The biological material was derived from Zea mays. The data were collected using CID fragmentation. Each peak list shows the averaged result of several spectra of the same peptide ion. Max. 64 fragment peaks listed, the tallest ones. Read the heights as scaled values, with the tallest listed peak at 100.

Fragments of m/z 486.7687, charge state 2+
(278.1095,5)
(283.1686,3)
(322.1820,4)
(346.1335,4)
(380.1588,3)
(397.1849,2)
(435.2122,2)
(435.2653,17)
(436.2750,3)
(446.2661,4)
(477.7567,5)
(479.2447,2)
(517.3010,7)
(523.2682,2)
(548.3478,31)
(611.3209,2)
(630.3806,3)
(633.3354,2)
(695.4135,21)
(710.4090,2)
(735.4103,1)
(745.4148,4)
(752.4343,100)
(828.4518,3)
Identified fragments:
* 322.1820 = y2
* 435.2653 = y3
* 548.3478 = y4
* 695.4135 = y5
* 752.4343 = y6
* 278.1095 = b3
* 735.4103 = y6-NH3
* 633.3354 = b6-H2O
* 477.7567 = p-H2O++
* 436.2750 = y3 isotope
Rank 1: GYGFILFR
Confidence in the match: very high
Modifications: none
Formula: C49H69N11O10
Calculated monoisotopic mass: 971.5229 Da
Explained intensity: 82%
Backbone bonds with an ion: 5 of 7
Residues the ladder does not order: G1-Y2, F7-R8